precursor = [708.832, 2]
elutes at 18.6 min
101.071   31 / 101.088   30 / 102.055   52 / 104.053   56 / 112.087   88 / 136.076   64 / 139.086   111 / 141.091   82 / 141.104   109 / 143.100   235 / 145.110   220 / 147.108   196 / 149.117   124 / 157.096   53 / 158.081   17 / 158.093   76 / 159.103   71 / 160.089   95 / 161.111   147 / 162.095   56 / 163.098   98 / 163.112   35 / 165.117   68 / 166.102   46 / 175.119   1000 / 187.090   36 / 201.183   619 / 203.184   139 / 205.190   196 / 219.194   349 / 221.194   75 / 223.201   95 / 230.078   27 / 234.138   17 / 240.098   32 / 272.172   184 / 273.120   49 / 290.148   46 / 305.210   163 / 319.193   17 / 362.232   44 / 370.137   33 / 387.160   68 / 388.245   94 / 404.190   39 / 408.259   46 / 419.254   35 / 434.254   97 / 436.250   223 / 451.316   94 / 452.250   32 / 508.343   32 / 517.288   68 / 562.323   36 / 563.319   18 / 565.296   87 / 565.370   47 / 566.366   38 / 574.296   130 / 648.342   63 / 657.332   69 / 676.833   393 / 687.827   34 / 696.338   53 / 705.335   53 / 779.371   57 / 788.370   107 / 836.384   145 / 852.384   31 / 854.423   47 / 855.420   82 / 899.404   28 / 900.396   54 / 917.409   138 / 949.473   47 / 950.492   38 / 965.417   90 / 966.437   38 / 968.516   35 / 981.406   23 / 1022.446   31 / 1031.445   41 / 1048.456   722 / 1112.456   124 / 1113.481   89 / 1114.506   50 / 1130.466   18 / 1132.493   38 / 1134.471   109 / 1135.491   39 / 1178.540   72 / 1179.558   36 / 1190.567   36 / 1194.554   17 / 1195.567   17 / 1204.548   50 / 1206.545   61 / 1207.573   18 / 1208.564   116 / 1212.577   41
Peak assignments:
* 175.119 = y1
* 290.148 = y2
* 404.190 = y3
* 574.296 = y5
* 852.384 = y7
* 981.406 = y8
* 436.250 = b1
* 565.296 = b2
* 696.338 = b3
* 900.396 = b5
* 158.093 = y1-NH3
* 273.120 = y2-NH3
* 387.160 = y3-NH3
* 657.332 = y6-CH4SO
* 788.370 = y7-CH4SO
* 779.371 = b4-CH4SO
* 408.259 = a1
* 676.833 = precursor-CH4SO(2+)
* 102.055 = Imm-E
* 104.053 = Imm-M
* 112.087 = Imm-R-NH3
Candidate: (+304.21)-MEMM(+15.99)GLNDR
Certainty: 0.45
Could also be: (+304.21)-MEM(+15.99)MGLNDR 0.40; (+304.21)-M(+15.99)EMMGLNDR 0.10
The fragments leave the site open.

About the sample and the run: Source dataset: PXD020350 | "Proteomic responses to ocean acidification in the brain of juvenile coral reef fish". In terms of species, the sample is from Acanthochromis polyacanthus. Enzymatic digestion was performed using trypsin. Tandem mass spectra were obtained on Q Exactive HF.